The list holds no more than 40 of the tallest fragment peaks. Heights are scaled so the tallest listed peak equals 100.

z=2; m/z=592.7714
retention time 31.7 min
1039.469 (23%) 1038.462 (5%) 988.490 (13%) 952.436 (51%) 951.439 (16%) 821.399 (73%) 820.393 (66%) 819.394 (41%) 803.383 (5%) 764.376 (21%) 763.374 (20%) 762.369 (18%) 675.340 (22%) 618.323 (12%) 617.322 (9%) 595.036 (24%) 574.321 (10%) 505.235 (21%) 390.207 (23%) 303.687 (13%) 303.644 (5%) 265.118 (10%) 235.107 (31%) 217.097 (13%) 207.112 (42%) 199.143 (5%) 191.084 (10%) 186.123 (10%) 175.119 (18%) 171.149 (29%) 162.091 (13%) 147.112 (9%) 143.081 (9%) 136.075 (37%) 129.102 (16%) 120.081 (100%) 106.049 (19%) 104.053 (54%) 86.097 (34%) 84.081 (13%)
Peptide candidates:
1) FSMGSGIDQSR (99%)
Mods: none
Molecular formula: C48H77N15O18S
Calculated mass: 1183.5292 Da
Bonds covered: 8 of 10
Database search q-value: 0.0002
Residues the ladder does not order: F1-S2, Q9-S10
Identified fragments:
175.119  y1
390.207  y3
505.235  y4
618.323  y5
675.340  y6
762.369  y7
819.394  y8
235.107  b2
217.097  b2-H2O
207.112  a2
86.097  imm L/I
104.053  imm M
120.081  imm F

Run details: The sample was taken from Burkholderia sp. H5.7(2011). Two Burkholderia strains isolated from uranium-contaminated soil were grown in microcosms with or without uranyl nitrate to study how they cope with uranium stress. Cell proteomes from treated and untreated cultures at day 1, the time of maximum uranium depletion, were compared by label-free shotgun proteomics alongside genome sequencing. Experimental condition: strain: SRS-46; genome: SAMN08567954; material: cells; treatment: untreated (no uranium); dose: 0 µM uranium; time: 1 day; medium: 4 M medium with 0.04% yeast extract. Digested with trypsin. Acquired on Q Exactive.